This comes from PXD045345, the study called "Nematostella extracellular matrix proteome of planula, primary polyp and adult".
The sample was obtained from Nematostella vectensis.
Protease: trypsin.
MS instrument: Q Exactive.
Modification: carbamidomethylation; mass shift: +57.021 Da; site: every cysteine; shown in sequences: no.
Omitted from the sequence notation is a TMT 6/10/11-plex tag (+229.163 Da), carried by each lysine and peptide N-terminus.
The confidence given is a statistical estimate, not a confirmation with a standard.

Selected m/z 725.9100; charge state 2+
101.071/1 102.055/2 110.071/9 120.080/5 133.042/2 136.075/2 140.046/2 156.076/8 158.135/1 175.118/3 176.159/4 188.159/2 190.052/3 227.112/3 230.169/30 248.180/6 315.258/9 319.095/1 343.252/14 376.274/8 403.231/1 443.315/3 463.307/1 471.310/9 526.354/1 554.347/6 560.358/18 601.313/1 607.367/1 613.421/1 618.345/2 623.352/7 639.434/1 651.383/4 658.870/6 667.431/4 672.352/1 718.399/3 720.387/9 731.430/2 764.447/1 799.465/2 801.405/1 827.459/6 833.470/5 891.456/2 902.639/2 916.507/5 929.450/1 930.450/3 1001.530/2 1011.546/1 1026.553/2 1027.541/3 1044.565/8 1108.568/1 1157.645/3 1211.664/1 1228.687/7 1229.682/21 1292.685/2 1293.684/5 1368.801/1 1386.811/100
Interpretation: IQM[Oxidation]LCPSK 0.99
Molecular formula: C57[13C]8H113N13[15N]2O17S2 | Theoretical neutral mass: 1449.8089 Da | Precursor neutral mass: 1449.805 Da | Order taken from the database: none
Fragment annotation:
- 101.071: Q immonium
- 133.042: C(cam) immonium
- 230.169: intact tag
- 315.258: a1
- 343.252: b1
- 376.274: y1
- 443.315: a2
- 463.307: y2
- 471.310: b2
- 554.347: b3-CH4SO
- 560.358: y3
- 601.313: b3-NH3
- 618.345: b3
- 667.431: b4-CH4SO
- 720.387: y4
- 731.430: b4
- 827.459: b5-CH4SO
- 833.470: y5
- 891.456: b5
- 916.507: y6-CH4SO
- 1011.546: b7-CH4SO
- 1044.565: y7-CH4SO
- 1108.568: y7